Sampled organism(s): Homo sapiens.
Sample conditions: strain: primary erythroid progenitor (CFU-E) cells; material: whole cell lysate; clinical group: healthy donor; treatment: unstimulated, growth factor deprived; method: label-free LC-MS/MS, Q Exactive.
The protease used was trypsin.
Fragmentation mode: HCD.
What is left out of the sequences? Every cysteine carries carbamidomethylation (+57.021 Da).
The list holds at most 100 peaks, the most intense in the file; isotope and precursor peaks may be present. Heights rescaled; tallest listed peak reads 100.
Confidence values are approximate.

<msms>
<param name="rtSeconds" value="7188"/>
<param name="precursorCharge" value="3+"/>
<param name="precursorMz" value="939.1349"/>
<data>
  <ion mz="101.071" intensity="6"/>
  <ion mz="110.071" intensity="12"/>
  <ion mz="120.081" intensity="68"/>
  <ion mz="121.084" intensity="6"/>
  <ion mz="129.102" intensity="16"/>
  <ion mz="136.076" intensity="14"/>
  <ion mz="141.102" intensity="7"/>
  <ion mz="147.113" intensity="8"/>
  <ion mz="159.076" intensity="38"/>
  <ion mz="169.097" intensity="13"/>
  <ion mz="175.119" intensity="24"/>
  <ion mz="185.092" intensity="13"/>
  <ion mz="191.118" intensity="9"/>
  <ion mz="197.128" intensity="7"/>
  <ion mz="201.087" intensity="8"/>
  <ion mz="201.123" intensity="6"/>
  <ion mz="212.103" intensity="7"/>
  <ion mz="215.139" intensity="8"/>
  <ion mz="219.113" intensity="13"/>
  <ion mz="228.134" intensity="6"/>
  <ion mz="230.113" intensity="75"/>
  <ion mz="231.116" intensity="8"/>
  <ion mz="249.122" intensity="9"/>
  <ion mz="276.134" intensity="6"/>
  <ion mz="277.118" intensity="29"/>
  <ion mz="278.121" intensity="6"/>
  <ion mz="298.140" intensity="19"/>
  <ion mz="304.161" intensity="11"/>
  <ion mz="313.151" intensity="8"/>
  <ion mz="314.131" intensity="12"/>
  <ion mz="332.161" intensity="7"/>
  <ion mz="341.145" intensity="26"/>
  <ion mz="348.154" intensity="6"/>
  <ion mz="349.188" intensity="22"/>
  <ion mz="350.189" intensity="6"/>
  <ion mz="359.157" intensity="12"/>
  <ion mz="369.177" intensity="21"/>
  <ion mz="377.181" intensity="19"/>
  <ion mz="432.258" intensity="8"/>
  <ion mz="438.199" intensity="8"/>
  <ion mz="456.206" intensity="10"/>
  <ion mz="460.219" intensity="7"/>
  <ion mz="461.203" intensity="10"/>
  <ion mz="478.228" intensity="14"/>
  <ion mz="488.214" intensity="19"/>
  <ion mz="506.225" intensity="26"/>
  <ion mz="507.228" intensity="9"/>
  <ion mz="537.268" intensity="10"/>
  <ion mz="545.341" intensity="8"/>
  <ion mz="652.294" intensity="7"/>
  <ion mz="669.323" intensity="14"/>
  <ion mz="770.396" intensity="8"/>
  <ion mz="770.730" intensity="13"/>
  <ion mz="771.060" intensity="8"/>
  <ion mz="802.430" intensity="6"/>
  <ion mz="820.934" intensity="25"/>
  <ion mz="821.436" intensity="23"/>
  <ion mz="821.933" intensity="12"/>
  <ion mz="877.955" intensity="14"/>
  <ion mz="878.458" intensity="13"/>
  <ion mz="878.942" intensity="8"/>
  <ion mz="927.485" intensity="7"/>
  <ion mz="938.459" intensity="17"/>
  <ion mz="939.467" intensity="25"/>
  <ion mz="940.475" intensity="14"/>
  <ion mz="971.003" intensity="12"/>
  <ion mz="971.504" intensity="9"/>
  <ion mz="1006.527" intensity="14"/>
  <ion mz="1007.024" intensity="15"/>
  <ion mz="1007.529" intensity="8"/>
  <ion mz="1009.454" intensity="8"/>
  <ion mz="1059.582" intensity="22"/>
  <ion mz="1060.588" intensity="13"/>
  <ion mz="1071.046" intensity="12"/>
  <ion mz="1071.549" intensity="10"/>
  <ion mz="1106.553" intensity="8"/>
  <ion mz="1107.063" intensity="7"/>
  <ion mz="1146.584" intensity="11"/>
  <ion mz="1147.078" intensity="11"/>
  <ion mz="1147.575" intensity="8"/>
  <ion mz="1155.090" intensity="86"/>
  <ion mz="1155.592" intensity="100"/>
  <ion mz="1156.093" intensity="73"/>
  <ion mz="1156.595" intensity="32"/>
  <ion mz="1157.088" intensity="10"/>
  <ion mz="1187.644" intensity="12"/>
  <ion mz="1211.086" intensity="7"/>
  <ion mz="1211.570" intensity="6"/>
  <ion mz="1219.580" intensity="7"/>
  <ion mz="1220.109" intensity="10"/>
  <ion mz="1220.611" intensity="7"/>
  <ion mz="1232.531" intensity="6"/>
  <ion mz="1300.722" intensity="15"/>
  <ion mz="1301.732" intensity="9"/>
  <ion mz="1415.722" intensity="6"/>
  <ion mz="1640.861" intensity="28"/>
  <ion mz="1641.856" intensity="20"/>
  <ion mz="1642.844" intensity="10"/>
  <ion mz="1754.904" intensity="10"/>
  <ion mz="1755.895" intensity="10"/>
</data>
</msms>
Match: TGAFEPAEASVNPQDLQGSLQELKER isolated at M+1
Confidence in the match: 90%
Mods: none; Elemental formula: C120H192N34O44; Calculated monoisotopic mass: 2813.3832 Da; Explained intensity: 77%; Source protein: Notchless protein homolog 1 (NLE1, Q9NVX2); Residues: 303-328; Species: Homo sapiens; Measured neutral mass: 2814.383 Da (M+1 peak); Residues the ladder does not order: T1-G2, P6-A7, P13-D15, G18-E22
Labelled peaks: 101.07 [Q immonium], 120.08 [F immonium], 121.08 [F immonium isotope], 141.10 [internal-PA-CO], 159.08 [b2], 169.10 [internal-PA], 175.12 [y1], 191.12 [internal-AF-CO], 201.09 [internal-AE], 201.12 [internal-SL], 212.10 [b3-H2O], 219.11 [internal-AF], 230.11 [b3], 231.12 [b3 isotope], 249.12 [internal-FE-CO], 276.13 [internal-GAF], 277.12 [internal-FE], 278.12 [internal-FE isotope], 298.14 [internal-EPA], 304.16 [y2], 341.15 [internal-PQD], 348.15 [internal-AFE], 349.19 [a4], 350.19 [a4 isotope], 359.16 [internal-AEAS], 369.18 [internal-PAEA], 377.18 [b4], 432.26 [y3], 456.21 [internal-PAEAS], 478.23 [a5], 488.21 [b5-H2O], 506.23 [b5], 507.23 [b5 isotope], 545.34 [y4], 820.93 [y14++], 821.44 [y14++ isotope], 821.93 [y14++ 2nd isotope], 877.96 [y15++], 878.46 [y15++ isotope], 927.49 [y16++], 971.00 [y17++], 971.50 [y17++ isotope], 1006.53 [y18++], 1007.02 [y18++ isotope], 1007.53 [y18++ 2nd isotope], 1059.58 [y9], 1060.59 [y9 isotope], 1071.05 [y19++], 1071.55 [y19++ isotope], 1146.58 [y21-NH3++], 1147.08 [y21-NH3++ isotope], 1147.58 [y21-NH3++ 2nd isotope], 1155.09 [y21++], 1155.59 [y21++ isotope], 1156.09 [y21++ 2nd isotope], 1156.60 [y21++ 3rd isotope], 1187.64 [y10], 1300.72 [y11], 1301.73 [y11 isotope], 1640.86 [y14], 1641.86 [y14 isotope], 1754.90 [y15], 1755.90 [y15 isotope]